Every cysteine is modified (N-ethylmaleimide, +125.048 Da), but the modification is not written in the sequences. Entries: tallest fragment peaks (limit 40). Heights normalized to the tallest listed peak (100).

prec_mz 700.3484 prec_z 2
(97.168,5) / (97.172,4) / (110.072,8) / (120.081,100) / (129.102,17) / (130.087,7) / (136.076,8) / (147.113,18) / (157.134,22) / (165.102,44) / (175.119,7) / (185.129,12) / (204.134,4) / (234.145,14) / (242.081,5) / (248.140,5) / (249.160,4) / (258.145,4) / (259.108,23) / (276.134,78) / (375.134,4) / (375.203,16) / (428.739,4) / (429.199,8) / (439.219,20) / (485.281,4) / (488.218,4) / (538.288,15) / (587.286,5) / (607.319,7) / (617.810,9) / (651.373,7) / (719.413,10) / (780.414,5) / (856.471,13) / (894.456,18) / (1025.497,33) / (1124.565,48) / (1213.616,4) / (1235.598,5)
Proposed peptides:
  FQVMNEIVYEK (0.99)
PTMs: none; Chemical formula: C64H98N14O19S; Calculated mass: 1398.6853 Da; Error: -2.2 ppm; Matched intensity: 62%; Bond coverage: 8 of 10; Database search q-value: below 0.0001; Protein: U5 small nuclear ribonucleoprotein 200 kDa helicase (Brr2, Q9VUV9); Location: 701-711; Taxon: Drosophila melanogaster; Precursor neutral mass: 1398.682 Da; Stretches of unproven order: F1-Q2, Y9-E10
Fragment matches: 120.08 [imm. F] | 129.10 [y1-H2O] | 130.09 [y1-NH3] | 136.08 [imm. Y] | 147.11 [y1] | 248.14 [a2] | 258.15 [y2-H2O] | 259.11 [b2-NH3] | 276.13 [b2] | 375.13 [internal-MNE] | 375.20 [b3] | 439.22 [y3] | 488.22 [internal-MNEI] | 538.29 [y4] | 617.81 [y10-H2O(2+)] | 651.37 [y5] | 780.41 [y6] | 894.46 [y7] | 1025.50 [y8]

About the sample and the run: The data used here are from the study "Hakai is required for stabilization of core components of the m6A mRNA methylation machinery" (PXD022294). Derived from Drosophila melanogaster. Experimental condition: strain: S2R+; material: cells; genotype: control knockdown (lacZ dsRNA). The digesting enzyme was trypsin. The instrument was Q Exactive Plus, and the fragmentation method was HCD.